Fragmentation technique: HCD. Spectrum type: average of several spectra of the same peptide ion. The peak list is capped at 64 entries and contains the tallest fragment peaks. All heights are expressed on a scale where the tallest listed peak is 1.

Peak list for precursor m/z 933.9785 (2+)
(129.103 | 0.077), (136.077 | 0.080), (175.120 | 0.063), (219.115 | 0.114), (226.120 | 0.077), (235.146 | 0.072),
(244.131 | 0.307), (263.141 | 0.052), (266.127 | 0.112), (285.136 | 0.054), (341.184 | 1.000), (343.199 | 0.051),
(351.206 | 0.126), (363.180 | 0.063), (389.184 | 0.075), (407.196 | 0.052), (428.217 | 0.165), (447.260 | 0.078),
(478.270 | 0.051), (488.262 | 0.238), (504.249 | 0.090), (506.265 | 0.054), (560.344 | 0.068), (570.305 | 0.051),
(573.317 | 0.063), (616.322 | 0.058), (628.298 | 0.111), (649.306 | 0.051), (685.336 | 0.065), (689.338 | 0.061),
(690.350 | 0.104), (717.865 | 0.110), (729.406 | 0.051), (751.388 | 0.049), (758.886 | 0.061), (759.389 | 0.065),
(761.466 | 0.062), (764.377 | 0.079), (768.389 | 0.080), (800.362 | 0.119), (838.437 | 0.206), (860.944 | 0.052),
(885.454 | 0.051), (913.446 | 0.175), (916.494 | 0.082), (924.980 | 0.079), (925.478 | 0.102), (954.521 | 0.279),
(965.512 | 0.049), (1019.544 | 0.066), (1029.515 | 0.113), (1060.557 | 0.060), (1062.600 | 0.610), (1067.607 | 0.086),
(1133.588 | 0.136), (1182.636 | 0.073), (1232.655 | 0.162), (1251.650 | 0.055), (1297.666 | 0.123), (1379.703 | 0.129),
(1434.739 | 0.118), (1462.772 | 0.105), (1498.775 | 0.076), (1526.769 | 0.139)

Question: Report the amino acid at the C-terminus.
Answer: Lysine, K.

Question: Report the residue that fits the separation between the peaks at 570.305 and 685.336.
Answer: A difference of 115.031 is observed; it matches aspartate (D), residue mass 115.027.

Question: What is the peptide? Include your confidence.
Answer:
1) FALTHDDLPQLQHFGK	near certain

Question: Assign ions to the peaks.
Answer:
| m/z | ion |
|---|---|
| 129.103 | y1-H2O |
| 219.115 | b2 |
| 351.206 | y3 |
| 488.262 | y4 |
| 570.305 | b5 |
| 616.322 | y5 |
| 685.336 | b6 |
| 690.350 | b12²⁺ |
| 717.865 | y12²⁺ |
| 729.406 | y6 |
| 751.388 | internal PQLQHF |
| 758.886 | b13²⁺ |
| 759.389 | y13-H2O²⁺ |
| 768.389 | y13²⁺ |
| 800.362 | b7 |
| 885.454 | a8 |
| 913.446 | b8 |
| 924.980 | precursor-H2O²⁺ |
| 925.478 | precursor-NH3²⁺ |
| 954.521 | y8 |
| 1067.607 | y9 |
| 1182.636 | y10 |
| 1251.650 | b11 |
| 1297.666 | y11 |
| 1379.703 | b12 |
| 1434.739 | y12 |

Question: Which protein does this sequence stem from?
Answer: Pyridoxal phosphate phosphatase YbhA (ybhA, P21829), residues 158 to 173.

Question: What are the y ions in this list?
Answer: y3, y4, y5, y6, y8, y9, y10, y11, y12 and y13.